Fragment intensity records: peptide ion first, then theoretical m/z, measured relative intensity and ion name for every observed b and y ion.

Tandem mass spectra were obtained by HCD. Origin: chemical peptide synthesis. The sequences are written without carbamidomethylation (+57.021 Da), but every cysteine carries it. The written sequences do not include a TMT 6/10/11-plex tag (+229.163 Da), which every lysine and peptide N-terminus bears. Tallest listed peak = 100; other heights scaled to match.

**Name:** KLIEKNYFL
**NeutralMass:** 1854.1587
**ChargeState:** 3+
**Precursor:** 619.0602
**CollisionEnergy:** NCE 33
#;Ion m/z;rel_int %;label
1;407.302;100;b3++
2;350.760;75;b2++
3;471.823;58;b4++
4;294.218;46;b1++
5;279.170;33;y2
6;789.005;29;b7++
7;1042.577;29;y6
8;707.473;25;b6++
9;650.452;21;b5++
10;913.534;17;y5
11;132.102;8;y1
12;862.539;8;b8++
13;1268.745;8;y8
$$$$

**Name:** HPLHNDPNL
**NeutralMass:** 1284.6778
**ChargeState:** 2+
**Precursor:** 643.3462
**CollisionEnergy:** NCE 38
#;Ion m/z;rel_int %;label
1;472.251;100;b6++
2;367.229;85;b1
3;577.366;60;b3
4;343.198;40;y3
5;943.495;30;b6
6;414.738;25;b5++
7;357.716;22;b4++
8;714.425;16;b4
9;577.799;14;b8++
10;828.468;13;b5
11;246.145;11;y2
12;520.777;10;b7++
13;464.282;8;b2
14;458.225;7;y4
15;709.326;6;y6
16;919.463;6;y8
$$$$

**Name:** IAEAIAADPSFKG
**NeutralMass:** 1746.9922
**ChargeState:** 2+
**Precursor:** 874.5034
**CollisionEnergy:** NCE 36
#;Ion m/z;rel_int %;label
1;764.450;100;y5
2;614.371;38;b4
3;343.254;33;b1
4;543.334;32;b3
5;984.556;31;b8
6;727.455;24;b5
7;414.291;18;b2
8;433.297;14;y2
9;798.492;14;b6
10;580.366;9;y3
11;1021.552;8;y8
12;869.529;7;b7
13;879.477;6;y6
14;950.514;5;y7
15;667.398;4;y4
16;1405.752;4;y12
17;836.987;3;b12++
18;1134.636;3;y9
19;1205.673;3;y10
20;1334.715;2;y11
$$$$

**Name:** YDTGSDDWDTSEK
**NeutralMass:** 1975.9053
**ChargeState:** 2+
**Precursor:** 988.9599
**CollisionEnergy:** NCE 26
#;Ion m/z;rel_int %;label
1;693.398;100;y4
2;983.416;89;b7
3;508.260;84;b2
4;994.504;83;y6
5;1284.522;77;b9
6;868.389;65;b6
7;1109.531;59;y7
8;1469.659;50;y11
9;376.276;42;y1
10;393.234;24;b1
11;592.350;18;y3
12;1368.612;18;y10
13;1584.686;16;y12
14;1601.644;16;b12
15;609.308;15;b3
16;808.425;15;y5
17;505.318;13;y2
18;1385.569;10;b10
19;1169.495;8;b8
20;753.362;7;b5
21;1224.558;7;y8
22;1311.590;7;y9
23;666.330;6;b4
$$$$

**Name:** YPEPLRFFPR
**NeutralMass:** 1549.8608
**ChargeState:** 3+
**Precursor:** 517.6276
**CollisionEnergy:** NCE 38
#;Ion m/z;rel_int %;label
1;466.777;100;y7++
2;619.329;65;b3
3;393.234;54;b1
4;579.825;43;y9++
5;566.309;23;y4
6;175.119;16;y1
7;493.287;15;b6++
8;640.355;15;b8++
9;272.172;9;y2
10;566.821;8;b7++
11;419.240;6;y3
12;490.286;4;b2
13;361.708;3;y5++
14;418.250;2;y6++
15;531.298;2;y8++
16;829.466;2;b5
17;210.124;1;y3++
18;1158.642;1;y9
$$$$

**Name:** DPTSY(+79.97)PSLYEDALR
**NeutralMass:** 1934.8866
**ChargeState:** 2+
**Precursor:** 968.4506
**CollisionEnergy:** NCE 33
#;Ion m/z;rel_int %;label
1;345.197;100;b1
2;359.240;37;y3
3;1591.704;26;y13
4;175.119;14;y1
5;1063.542;14;y9
6;873.359;10;b5
7;474.267;9;y4
8;543.298;8;b3
9;630.330;6;b4
10;766.373;6;y6
11;796.356;5;y13++
12;1170.528;5;b8
13;1393.604;5;y11
14;1577.661;5;b11
15;603.310;3;y5
16;879.457;3;y7
17;1306.572;3;y10
18;288.203;2;y2
19;1761.782;2;b13
$$$$

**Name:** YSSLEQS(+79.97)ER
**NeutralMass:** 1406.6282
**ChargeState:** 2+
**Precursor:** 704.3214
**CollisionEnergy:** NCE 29
#;Ion m/z;rel_int %;label
1;304.162;100;y2
2;175.119;79;y1
3;809.424;77;b5
4;393.234;37;b1
5;680.382;36;b4
6;567.298;20;b3
7;480.266;15;b2
8;937.483;13;b6
9;471.160;5;y3
10;1015.409;5;y8
$$$$

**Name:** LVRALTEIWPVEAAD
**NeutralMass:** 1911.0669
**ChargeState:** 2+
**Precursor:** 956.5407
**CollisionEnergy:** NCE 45
#;Ion m/z;rel_int %;label
1;506.821;100;b7++
2;1012.635;87;b7
3;343.254;30;b1
4;442.323;23;b2
5;563.363;18;b8++
6;1125.719;17;b8
7;205.082;13;y2
8;598.424;13;b3
9;656.403;12;b9++
10;134.045;9;y1
11;883.593;7;b6
12;1311.799;6;b9
13;704.929;4;b10++
14;669.461;3;b4
15;782.545;3;b5
16;276.119;2;y3
$$$$

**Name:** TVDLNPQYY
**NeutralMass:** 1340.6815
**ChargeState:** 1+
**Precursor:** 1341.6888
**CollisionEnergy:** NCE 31
#;Ion m/z;rel_int %;label
1;772.440;100;b5
2;545.313;83;b3
3;658.397;37;b4
4;997.552;21;b7
5;331.218;11;b1
6;430.286;11;b2
7;570.256;8;y4
8;869.493;8;b6
9;182.081;1;y1
10;684.299;1;y5
$$$$

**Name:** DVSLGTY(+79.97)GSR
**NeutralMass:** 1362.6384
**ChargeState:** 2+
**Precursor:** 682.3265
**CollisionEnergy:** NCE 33
#;Ion m/z;rel_int %;label
1;345.197;100;b1
2;175.119;71;y1
3;1019.456;68;y9
4;720.271;67;y6
5;444.266;59;b2
6;920.387;57;y8
7;644.382;54;b4
8;531.298;53;b3
9;802.451;23;b6
10;833.355;23;y7
11;701.403;21;b5
12;1045.480;15;b7
13;319.172;12;y3
$$$$

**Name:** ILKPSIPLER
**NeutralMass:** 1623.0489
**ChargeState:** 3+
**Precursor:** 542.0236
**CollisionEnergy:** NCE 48
#;Ion m/z;rel_int %;label
1;175.119;100;y1
2;499.344;72;b5++
3;343.254;62;b1
4;407.302;45;b3++
5;514.298;34;y4
6;811.467;33;y7
7;456.338;30;b2
8;555.886;17;b6++
9;304.162;7;y2
10;641.408;5;y9++
11;417.246;4;y3
12;584.866;4;y8++
13;714.414;4;y6
14;455.828;2;b4++
15;627.382;2;y5
16;1281.809;2;y9
17;725.476;1;b9++
18;997.681;1;b5
$$$$

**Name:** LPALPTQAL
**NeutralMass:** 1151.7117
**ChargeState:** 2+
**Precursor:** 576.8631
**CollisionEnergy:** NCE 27
#;Ion m/z;rel_int %;label
1;624.428;100;b4
2;529.298;15;y5
3;822.529;9;b6
4;203.139;8;y2
5;950.587;8;b7
6;343.254;6;b1
7;132.102;4;y1
8;331.198;4;y3
9;642.382;1;y6
10;1021.624;1;b8
$$$$

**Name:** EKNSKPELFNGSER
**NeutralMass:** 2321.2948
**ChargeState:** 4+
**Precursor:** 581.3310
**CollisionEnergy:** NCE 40
#;Ion m/z;rel_int %;label
1;175.119;100;y1
2;1048.506;84;y9
3;500.971;73;b7+++
4;822.410;37;y7
5;709.326;33;y6
6;716.735;33;b13+++
7;538.666;30;b8+++
8;425.606;24;b5+++
9;562.258;23;y5
10;587.689;18;b9+++
11;625.703;17;b10+++
12;448.215;14;y4
13;644.710;14;b11+++
14;951.453;13;y8
15;359.213;12;b1
16;750.953;12;b7++
17;459.276;11;b4++
18;637.905;11;b5++
19;415.760;10;b3++
20;673.721;10;b12+++
21;358.739;8;b2++
22;655.370;8;y13+++
23;304.162;7;y2
24;703.385;7;y10++
25;803.923;7;y12++
26;746.901;6;y11++
27;807.495;6;b8++
28;917.546;6;b4
29;391.194;3;y3
30;457.957;3;b6+++
31;524.757;3;y9++
32;830.514;3;b3
33;966.562;3;b11++
$$$$

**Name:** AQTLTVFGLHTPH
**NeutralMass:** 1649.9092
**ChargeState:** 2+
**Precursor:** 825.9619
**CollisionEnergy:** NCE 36
#;Ion m/z;rel_int %;label
1;156.077;100;y1
2;253.130;37;y2
3;1047.604;33;b8
4;1160.688;25;b9
5;744.445;19;b5
6;843.514;15;b6
7;990.582;13;b7
8;643.398;10;b4
9;699.901;9;b11++
10;301.207;7;b1
11;1297.747;7;b10
12;429.266;6;b2
13;649.377;6;b10++
14;354.177;5;y3
15;530.314;5;b3
$$$$